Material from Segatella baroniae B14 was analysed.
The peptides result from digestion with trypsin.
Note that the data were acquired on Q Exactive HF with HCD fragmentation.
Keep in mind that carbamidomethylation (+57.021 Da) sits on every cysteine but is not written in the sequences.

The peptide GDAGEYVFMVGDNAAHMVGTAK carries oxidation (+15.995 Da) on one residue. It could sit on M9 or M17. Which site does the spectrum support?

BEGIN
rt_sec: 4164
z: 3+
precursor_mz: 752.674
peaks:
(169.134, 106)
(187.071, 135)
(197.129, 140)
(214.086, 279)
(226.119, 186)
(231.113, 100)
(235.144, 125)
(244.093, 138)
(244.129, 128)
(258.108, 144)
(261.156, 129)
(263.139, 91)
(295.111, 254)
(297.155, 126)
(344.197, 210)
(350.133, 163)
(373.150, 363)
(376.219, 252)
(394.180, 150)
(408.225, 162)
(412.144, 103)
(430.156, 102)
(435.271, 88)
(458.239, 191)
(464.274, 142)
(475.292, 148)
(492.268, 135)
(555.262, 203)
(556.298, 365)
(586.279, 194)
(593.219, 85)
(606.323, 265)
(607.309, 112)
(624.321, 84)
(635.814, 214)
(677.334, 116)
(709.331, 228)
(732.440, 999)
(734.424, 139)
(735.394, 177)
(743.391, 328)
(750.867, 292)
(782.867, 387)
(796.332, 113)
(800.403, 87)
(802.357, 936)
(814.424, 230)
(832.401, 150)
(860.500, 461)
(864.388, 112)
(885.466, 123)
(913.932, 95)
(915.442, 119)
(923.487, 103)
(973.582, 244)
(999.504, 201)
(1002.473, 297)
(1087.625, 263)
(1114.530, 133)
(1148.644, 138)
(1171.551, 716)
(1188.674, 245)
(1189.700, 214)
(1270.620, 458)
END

The modification is on M9: GDAGEYVFM[Oxidation]VGDNAAHMVGTAK. A modification at M9 accounts for y7 at 743.391, y12 at 1171.551 and y13 at 1270.620, whereas one at M17 does not.

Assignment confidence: high
Ion assignments:
244.093: b3
258.108: internal AGE
350.133: internal GEY
376.219: y4
394.180: internal VFM[Oxidation]
412.144: b5-H2O
430.156: b5
475.292: y5
586.279: y12(2+)
593.219: b6
606.323: y6
635.814: y13(2+)
677.334: y14-CH4SO(2+)
709.331: y14(2+)
743.391: y7
750.867: y15-CH4SO(2+)
782.867: y15(2+)
800.403: y16-CH4SO(2+)
814.424: y8
832.401: y16(2+)
885.466: y9
913.932: y17(2+)
999.504: y10
1114.530: y11
1171.551: y12
1270.620: y13
Likely co-fragmented peptide: AATATNLQPTVLFR (2+, m/z 751.92): b3 244.129, y3 435.271, y6 732.440, y7 860.500, y8 973.582, y9 1087.625, y10 1188.674